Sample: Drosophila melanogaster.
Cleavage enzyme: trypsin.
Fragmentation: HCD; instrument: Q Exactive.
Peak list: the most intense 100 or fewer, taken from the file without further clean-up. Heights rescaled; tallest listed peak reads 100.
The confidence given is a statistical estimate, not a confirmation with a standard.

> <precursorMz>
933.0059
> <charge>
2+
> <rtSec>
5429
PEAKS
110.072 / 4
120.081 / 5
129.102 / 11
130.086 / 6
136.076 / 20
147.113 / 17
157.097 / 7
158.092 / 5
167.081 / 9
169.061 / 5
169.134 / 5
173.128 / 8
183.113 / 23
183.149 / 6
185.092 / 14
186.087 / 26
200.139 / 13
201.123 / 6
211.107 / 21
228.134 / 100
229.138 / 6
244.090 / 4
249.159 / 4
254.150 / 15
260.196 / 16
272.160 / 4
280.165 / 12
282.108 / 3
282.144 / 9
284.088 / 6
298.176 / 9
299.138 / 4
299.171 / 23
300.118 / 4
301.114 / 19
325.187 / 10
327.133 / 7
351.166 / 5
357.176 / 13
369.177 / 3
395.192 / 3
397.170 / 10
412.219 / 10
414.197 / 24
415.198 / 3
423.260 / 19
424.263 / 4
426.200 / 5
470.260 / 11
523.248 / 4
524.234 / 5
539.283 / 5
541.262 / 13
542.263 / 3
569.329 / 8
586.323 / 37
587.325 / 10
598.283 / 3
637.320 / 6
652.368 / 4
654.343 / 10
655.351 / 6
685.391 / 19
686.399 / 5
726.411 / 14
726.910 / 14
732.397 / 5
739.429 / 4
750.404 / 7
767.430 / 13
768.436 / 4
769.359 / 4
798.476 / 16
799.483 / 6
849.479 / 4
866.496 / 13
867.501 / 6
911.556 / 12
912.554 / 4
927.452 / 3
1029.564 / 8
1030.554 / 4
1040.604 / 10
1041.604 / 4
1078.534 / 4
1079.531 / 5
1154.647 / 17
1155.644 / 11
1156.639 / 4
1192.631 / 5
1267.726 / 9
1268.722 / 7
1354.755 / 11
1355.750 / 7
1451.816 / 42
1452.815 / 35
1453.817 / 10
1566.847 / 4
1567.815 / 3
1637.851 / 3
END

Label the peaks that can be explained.
129.102 y1-H2O | 130.086 y1-NH3 | 136.076 immonium Y | 147.113 y1 | 157.097 PS-CO internal | 158.092 NA-CO internal | 167.081 PS-H2O internal | 173.128 SL-CO internal | 183.113 SL-H2O internal | 185.092 PS internal | 186.087 NA internal | 200.139 a2 | 201.123 SL internal | 211.107 b2-NH3 | 228.134 b2 | 229.138 b2 isotope | 260.196 y2 | 280.165 PSL-H2O internal | 282.108 DPS-H2O internal | 282.144 b3-NH3 | 298.176 PSL internal | 299.138 YY-CO internal | 299.171 b3 | 300.118 DPS internal | 301.114 NAD internal | 327.133 YY internal | 357.176 LNE internal | 397.170 b4-NH3 | 412.219 PSLN internal | 414.197 b4 | 415.198 b4 isotope | 423.260 y3 | 424.263 y3 isotope | 426.200 VYY internal | 470.260 LNEL internal | 539.283 LVYY internal | 541.262 PSLNE internal | 542.263 PSLNE internal isotope | 586.323 y4 | 587.325 y4 isotope | 598.283 b6 | 654.343 PSLNEL internal | 655.351 PSLNEL internal isotope | 685.391 y5 | 686.399 y5 isotope | 726.411 y12++ | 726.910 y12++ isotope | 798.476 y6 | 799.483 y6 isotope | 911.556 y7 | 912.554 y7 isotope | 1040.604 y8 | 1041.604 y8 isotope | 1154.647 y9 | 1155.644 y9 isotope | 1156.639 y9 2nd isotope | 1267.726 y10 | 1268.722 y10 isotope | 1354.755 y11 | 1355.750 y11 isotope | 1451.816 y12 | 1452.815 y12 isotope | 1453.817 y12 2nd isotope | 1566.847 y13

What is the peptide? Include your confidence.
1. LNADPSLNELLVYYLK - confident

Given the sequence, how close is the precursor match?
The computed m/z is 933.0064; the error is therefore -0.5 ppm.